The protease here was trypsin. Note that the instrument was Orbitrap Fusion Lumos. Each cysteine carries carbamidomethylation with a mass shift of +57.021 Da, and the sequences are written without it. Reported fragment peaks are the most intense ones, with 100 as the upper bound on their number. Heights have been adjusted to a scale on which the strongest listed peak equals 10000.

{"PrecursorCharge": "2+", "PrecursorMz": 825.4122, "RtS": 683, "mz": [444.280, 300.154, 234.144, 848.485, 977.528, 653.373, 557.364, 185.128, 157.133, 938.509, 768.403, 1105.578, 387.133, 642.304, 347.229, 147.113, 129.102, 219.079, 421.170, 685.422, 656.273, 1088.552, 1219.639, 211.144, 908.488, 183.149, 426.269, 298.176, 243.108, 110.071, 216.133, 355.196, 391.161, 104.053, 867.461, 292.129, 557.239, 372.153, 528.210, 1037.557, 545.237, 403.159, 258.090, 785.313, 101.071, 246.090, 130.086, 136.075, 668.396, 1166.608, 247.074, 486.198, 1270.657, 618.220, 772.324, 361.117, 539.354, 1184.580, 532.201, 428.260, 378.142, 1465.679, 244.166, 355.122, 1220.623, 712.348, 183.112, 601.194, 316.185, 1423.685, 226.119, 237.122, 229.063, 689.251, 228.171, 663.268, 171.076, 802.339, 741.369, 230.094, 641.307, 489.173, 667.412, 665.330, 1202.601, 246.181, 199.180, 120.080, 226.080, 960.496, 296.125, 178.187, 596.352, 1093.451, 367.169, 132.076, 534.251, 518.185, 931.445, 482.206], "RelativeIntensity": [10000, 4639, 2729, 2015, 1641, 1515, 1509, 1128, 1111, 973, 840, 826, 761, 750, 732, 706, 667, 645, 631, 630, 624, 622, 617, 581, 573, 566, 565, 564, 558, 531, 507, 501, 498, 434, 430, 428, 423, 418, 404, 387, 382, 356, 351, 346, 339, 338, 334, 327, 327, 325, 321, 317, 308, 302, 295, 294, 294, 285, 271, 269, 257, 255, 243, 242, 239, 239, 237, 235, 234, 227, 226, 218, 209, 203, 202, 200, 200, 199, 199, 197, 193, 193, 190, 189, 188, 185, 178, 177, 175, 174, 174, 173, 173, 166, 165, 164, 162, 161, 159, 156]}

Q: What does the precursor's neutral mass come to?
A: Applying (m/z − 1.00728) × 2 yields 1648.810 Da.

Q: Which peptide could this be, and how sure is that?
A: LADMNQEYQLPLSK
Certainty: 0.99
Other contenders: n/a

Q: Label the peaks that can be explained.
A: {"y4": 444.280, "b3": 300.154, "y2": 234.144, "y7": 848.485, "y8": 977.528, "y5": 557.364, "b2": 185.128, "a2": 157.133, "y9": 1105.578, "y3": 347.229, "y1": 147.113, "y1-H2O": 129.102, "internal DM-CO": 219.079, "internal QEY": 421.170, "y6": 685.422, "b6-NH3": 656.273, "y9-NH3": 1088.552, "y10": 1219.639, "internal LP": 211.144, "internal LP-CO": 183.149, "y4-H2O": 426.269, "internal PLS": 298.176, "internal NQ": 243.108, "y2-H2O": 216.133, "M immonium": 104.053, "internal YQ": 292.129, "internal NQE": 372.153, "b5-NH3": 528.210, "b5": 545.237, "internal QEY-H2O": 403.159, "b7-NH3": 785.313, "Q immonium": 101.071, "internal MN": 246.090, "y1-NH3": 130.086, "Y immonium": 136.075, "y6-NH3": 668.396, "internal DM": 247.074, "internal DMN": 361.117, "y5-H2O": 539.354, "b7": 802.339, "internal DMNQ": 489.173, "y6-H2O": 667.412, "y10-NH3": 1202.601, "y8-NH3": 960.496, "b9": 1093.451, "internal EYQL": 534.251}

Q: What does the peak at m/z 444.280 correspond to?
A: The identity of the m/z 444.280 peak is y4: the last 4 residues (PLSK), charge 1+.

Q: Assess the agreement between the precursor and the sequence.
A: The deviation from the calculated m/z of 825.4138 is -1.9 ppm.